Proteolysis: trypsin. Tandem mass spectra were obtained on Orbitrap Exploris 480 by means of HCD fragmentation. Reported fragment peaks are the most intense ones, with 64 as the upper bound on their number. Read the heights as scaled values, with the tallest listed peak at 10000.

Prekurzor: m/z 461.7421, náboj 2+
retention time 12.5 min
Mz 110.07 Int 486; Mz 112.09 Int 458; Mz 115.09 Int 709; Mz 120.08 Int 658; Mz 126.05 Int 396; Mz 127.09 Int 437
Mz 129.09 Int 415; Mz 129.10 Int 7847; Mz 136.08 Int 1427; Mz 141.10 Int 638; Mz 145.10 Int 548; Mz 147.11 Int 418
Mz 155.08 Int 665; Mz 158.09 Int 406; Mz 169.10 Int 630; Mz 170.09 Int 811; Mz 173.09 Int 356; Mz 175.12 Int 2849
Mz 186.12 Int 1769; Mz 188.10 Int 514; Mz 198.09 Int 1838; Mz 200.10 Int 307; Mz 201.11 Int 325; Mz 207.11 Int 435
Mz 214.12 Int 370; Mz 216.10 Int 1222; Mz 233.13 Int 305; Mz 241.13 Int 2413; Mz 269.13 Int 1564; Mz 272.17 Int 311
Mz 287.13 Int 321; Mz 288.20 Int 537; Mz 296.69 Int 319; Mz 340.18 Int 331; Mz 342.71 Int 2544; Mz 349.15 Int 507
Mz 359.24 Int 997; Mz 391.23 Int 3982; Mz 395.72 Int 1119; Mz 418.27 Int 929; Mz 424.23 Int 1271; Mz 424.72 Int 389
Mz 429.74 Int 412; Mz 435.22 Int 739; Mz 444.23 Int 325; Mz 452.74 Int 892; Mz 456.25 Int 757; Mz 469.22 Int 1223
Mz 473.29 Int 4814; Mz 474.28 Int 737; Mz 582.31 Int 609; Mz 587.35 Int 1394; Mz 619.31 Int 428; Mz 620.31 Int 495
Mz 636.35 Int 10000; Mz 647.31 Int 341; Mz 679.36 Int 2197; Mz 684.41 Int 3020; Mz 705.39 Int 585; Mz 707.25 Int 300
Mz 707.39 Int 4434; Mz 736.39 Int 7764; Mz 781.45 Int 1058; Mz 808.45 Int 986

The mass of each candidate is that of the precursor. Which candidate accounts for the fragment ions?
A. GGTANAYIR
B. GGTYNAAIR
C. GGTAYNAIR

Answer: C, GGTAYNAIR. Matched b and y ions stand at 6 for A, 5 for B and 8 for C.

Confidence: 0.99
Fragment annotation: 112.09 (imm. R-17), 136.08 (imm. Y), 145.10 (internal TA-28), 155.08 (internal TA-18), 158.09 (y1-17), 173.09 (internal TA), 175.12 (y1), 188.10 (a3), 198.09 (b3-18), 216.10 (b3), 269.13 (b4-18), 287.13 (b4), 288.20 (y2), 349.15 (internal AYN), 359.24 (y3), 395.72 (y7-18^2), 424.23 (y8-18^2), 452.74 (parent-18^2), 456.25 (y4-17), 473.29 (y4), 636.35 (y5), 707.39 (y6)